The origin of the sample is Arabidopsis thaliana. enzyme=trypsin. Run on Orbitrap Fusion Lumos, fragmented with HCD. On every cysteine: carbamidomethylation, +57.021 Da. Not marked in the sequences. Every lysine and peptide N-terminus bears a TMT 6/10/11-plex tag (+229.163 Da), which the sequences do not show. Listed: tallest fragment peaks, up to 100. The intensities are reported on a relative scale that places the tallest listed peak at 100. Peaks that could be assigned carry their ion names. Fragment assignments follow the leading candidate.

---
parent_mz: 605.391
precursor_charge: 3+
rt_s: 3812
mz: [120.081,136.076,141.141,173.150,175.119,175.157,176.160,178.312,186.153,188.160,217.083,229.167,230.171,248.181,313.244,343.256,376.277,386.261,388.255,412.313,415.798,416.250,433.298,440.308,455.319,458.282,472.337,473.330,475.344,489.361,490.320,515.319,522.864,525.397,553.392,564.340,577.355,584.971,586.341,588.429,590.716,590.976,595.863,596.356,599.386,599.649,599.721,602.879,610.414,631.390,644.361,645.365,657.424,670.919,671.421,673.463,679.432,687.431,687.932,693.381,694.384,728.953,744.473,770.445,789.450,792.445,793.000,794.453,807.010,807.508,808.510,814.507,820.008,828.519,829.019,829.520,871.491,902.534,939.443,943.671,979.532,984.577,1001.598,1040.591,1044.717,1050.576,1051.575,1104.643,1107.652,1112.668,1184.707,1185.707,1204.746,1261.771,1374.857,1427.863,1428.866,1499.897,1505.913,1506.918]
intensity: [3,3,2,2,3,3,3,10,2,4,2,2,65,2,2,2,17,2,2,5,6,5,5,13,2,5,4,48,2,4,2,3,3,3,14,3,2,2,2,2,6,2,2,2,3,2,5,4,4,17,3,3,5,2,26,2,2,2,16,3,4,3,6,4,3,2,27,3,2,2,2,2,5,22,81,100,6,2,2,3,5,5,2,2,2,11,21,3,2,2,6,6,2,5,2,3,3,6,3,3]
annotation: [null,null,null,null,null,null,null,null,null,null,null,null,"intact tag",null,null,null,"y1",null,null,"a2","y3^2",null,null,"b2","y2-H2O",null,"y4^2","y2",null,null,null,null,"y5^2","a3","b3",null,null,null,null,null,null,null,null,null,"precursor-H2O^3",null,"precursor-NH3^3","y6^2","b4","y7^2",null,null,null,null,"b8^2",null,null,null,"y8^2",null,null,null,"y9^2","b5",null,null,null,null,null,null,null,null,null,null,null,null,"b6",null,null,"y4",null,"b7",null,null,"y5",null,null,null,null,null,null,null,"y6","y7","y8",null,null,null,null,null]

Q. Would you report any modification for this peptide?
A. No.

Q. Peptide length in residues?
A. Peptide length = 10 residues.

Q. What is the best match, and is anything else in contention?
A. PLLGCTIKPK
Probability: 0.99